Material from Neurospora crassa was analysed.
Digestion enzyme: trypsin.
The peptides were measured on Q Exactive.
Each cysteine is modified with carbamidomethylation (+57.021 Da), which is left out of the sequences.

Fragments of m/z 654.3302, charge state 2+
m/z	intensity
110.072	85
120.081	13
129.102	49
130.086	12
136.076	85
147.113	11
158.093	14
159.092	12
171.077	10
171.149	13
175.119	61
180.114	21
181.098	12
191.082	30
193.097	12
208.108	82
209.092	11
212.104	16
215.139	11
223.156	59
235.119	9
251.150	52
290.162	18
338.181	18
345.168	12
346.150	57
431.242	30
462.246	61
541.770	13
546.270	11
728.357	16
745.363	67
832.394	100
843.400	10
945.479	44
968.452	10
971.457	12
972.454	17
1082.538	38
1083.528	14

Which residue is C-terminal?
Arginine, i.e. R.

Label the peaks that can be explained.
175.119,y1
462.246,y3
745.363,y6
832.394,y7
945.479,y8
1082.538,y9
541.770,y9^2
158.093,y1-NH3
208.108,b2-H2O
209.092,b2-NH3
345.168,b3-H2O
346.150,b3-NH3
546.270,b5-NH3
223.156,internal HL-CO
235.119,internal PH
251.150,internal HL
338.181,internal HLS
110.072,imm(H)
159.092,imm(W)

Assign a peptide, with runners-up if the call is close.
QPHLSPADTWR
Assignment confidence: 0.99
Alternatives: none

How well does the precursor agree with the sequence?
Theoretical m/z 654.3282; mass error +3.1 ppm.